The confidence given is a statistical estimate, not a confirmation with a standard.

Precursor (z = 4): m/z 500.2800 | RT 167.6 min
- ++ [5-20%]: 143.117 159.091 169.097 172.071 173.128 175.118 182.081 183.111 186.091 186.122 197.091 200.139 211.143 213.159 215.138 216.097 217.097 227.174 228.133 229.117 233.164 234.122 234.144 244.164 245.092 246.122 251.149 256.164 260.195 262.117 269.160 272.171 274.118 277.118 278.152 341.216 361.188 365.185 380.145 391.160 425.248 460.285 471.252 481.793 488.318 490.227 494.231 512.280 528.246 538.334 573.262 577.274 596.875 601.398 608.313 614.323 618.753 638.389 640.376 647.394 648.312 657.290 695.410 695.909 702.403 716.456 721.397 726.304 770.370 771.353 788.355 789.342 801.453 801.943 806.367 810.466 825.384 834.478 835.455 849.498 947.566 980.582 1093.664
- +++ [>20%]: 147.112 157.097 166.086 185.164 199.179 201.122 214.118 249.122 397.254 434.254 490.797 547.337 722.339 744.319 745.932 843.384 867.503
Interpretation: VNFETNTVLLGGLKDHLK
Confidence in the match: 99%
Modifications: none
Calculated monoisotopic mass: 1997.0946 Da
Precursor error: -1.8 ppm
Bond coverage: 13 of 17
Protein: Glutamine--fructose-6-phosphate aminotransferase [isomerizing] 2 (GFPT2, O94808)
Protein's organism: Homo sapiens
Annotated peaks: 147.112 y1, 186.122 a2, 197.091 b2-NH3, 214.118 b2, 228.133 internal-LGG, 260.195 y2, 341.216 internal-LLGG, 361.188 b3, 391.160 internal-NFE, 397.254 y3, 425.248 y8-H2O++, 434.254 y8++, 481.793 y9-H2O++, 490.227 b4, 490.797 y9++, 512.280 y4, 538.334 y10-H2O++, 547.337 y10++, 573.262 b5-H2O, 596.875 y11++, 638.389 y12-H2O++, 640.376 y5, 647.394 y12++, 695.410 y13-H2O++, 695.909 y13-NH3++, 745.932 y14-H2O++, 788.355 b7-H2O, 789.342 b7-NH3, 806.367 b7, 849.498 y8-H2O, 867.503 y8, 980.582 y9, 1093.664 y10

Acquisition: In terms of species, the sample is from Homo sapiens. Sample conditions: material: glioblastoma cell line cells. Fragmentation by HCD.